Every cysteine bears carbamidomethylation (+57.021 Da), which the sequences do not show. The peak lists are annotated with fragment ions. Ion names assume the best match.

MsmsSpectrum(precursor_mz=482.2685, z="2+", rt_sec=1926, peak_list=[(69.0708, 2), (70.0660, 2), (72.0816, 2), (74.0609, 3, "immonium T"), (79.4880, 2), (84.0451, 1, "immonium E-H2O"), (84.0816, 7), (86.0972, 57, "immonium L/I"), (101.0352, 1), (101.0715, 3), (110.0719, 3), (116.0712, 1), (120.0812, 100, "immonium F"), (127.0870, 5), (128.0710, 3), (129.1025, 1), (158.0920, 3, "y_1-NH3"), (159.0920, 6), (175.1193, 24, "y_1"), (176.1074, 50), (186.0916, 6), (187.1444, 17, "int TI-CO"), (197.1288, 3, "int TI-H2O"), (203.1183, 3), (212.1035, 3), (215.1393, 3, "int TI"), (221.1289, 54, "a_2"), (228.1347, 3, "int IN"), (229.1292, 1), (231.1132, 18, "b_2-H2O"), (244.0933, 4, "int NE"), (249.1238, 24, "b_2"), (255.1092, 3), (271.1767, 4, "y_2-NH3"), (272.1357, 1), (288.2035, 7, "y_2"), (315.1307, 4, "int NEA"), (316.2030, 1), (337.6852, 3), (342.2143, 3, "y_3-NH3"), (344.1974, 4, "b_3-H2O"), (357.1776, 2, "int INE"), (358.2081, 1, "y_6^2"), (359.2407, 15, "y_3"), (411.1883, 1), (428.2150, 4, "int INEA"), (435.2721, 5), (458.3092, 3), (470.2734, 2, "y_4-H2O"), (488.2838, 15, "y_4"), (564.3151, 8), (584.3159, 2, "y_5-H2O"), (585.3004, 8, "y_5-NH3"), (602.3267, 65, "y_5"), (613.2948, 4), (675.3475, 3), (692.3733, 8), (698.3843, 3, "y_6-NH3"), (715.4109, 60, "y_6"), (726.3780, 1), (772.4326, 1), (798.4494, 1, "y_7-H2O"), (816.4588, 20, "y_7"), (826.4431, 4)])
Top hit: FTINEALR, probability 99%
Chemical formula: C43H70N12O13
Explained intensity: 78%
Source protein: Putative Iron(III) dicitrate transport protein FecA (NITINOP_1884, A0A0S4KUJ1)
Location: 107-114

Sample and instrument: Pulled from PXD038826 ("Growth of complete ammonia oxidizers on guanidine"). The sample material stems from Candidatus Nitrospira inopinata. Protein digestion was performed with trypsin. Tandem mass spectra were obtained on Q Exactive HF by means of HCD fragmentation.